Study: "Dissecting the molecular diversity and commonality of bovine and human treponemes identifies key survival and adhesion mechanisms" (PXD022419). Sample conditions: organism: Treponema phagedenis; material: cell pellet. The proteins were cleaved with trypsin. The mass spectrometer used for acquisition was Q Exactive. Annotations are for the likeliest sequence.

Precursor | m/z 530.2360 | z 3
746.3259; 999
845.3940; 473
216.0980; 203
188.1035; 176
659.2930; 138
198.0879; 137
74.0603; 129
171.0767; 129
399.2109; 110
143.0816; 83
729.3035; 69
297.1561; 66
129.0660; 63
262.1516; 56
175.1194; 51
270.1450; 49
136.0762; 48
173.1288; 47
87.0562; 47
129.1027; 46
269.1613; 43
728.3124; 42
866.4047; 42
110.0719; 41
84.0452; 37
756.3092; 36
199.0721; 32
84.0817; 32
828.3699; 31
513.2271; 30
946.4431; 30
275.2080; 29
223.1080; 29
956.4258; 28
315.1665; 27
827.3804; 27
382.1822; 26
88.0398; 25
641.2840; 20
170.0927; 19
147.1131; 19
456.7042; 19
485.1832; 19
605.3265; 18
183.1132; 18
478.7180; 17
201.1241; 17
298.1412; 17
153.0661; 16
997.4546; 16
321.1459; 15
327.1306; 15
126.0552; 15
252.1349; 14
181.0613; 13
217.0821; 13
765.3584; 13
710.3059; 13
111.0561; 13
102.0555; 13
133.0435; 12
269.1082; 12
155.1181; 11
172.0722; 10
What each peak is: 74.0603 y1++, 84.0452 imm E-H2O, 84.0817 imm K-NH3, 87.0562 imm N, 88.0398 imm D, 102.0555 imm E, 129.1027 y1-H2O, 133.0435 imm C(cam), 136.0762 imm Y, 147.1131 y1, 188.1035 a2, 198.0879 b2-H2O, 199.0721 b2-NH3, 216.0980 b2, 275.2080 y2, 327.1306 b3-H2O, 605.3265 y5, 765.3584 y6, 866.4047 y7
Best match: TNEQSYTC[Carbamidomethyl]NTDKK
Estimated confidence: 99%
Theoretical neutral mass: 1587.6835 Da
Mass error: +1.7 ppm
Matched intensity: 26%
Cleavages seen: 6 of 12
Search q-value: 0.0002
Neutral mass: 1587.686 Da
Another precursor seems to contribute: NTVSEMHSR, 2+, precursor 530.75. Ions: 175.1194 y1, 262.1516 y2, 315.1665 b3, 399.2109 y3, 659.2930 y5, 746.3259 y6, 845.3940 y7, 946.4431 y8